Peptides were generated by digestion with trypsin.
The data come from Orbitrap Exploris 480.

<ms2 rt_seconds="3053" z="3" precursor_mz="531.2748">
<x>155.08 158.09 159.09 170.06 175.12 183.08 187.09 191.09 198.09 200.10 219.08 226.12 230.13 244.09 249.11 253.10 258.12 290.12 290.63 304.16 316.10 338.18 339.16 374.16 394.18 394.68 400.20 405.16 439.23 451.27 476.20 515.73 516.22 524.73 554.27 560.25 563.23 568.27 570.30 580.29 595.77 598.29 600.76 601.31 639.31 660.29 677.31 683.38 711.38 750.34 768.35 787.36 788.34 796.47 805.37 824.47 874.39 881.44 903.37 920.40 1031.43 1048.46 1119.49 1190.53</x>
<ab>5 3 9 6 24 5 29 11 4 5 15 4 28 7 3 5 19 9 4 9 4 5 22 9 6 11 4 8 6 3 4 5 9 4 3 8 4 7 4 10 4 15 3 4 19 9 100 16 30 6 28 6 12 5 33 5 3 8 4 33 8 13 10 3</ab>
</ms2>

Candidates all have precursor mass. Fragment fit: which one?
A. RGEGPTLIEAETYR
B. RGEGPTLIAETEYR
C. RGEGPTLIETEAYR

Chosen: A (RGEGPTLIEAETYR). Matches (b and y ions) = 11 for A, 9 for B and 9 for C.

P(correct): 99%
Ions assigned: 175.12: y1+ | 338.18: y2+ | 439.23: y3+ | 568.27: y4+ | 639.31: y5+ | 768.35: y6+ | 881.44: y7+ | 400.20: b4+ | 598.29: b6+ | 711.38: b7+ | 824.47: b8+ | 158.09: y1-NH3+ | 750.34: y6-H2O+ | 580.29: b6-H2O+ | 570.30: a6+ | 683.38: a7+ | 796.47: a8+ | 244.09: internal-GEG